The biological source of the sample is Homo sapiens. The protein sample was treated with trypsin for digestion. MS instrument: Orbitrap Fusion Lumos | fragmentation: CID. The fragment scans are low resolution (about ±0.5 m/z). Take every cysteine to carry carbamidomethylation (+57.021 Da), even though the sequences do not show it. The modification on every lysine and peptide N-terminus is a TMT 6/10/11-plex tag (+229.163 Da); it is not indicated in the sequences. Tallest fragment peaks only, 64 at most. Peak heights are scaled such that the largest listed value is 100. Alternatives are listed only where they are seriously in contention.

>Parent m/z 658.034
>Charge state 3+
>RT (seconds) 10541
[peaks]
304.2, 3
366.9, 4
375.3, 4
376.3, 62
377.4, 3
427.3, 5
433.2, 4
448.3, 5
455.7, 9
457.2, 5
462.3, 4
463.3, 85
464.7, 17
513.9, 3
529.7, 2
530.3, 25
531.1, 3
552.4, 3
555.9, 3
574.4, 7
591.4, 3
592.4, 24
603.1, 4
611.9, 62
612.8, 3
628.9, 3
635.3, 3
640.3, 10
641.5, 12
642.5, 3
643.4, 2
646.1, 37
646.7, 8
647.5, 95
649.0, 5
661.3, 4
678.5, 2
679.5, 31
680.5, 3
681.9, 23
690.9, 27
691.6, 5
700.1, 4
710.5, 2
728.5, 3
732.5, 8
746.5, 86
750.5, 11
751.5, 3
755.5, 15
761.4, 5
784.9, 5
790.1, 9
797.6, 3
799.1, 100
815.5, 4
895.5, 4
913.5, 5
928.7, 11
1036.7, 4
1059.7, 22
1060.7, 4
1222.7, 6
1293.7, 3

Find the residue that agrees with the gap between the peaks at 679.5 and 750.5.
Gap: 71.0 | Match: alanine (A) | Residue mass: 71.0

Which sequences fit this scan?
LQGLSSLMYASESK
Est. probability: 99%

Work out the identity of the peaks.
mz,ion
376.3,y1
463.3,y2
592.4,y3
679.5,y4
750.5,y5
913.5,y6
641.5,b4
728.5,b5
928.7,b7
464.7,b7^2
1059.7,b8
530.3,b8^2
1222.7,b9
611.9,b9^2
1293.7,b10
647.5,b10^2
690.9,b11^2
755.5,b12^2
799.1,b13^2
574.4,y3-H2O
661.3,y4-H2O
732.5,y5-H2O
895.5,y6-H2O
710.5,b5-H2O
797.6,b6-H2O
455.7,b7-H2O^2
681.9,b11-H2O^2
746.5,b12-H2O^2
790.1,b13-H2O^2
377.4,y1 iso1
642.5,b4 iso1
680.5,y4 iso1
1060.7,b8 iso1

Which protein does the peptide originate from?
Tetratricopeptide repeat protein 39C (TTC39C, Q8N584), residues 251 to 264.

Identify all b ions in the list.
b4, b5, b7, b8, b9, b10, b11, b12 and b13.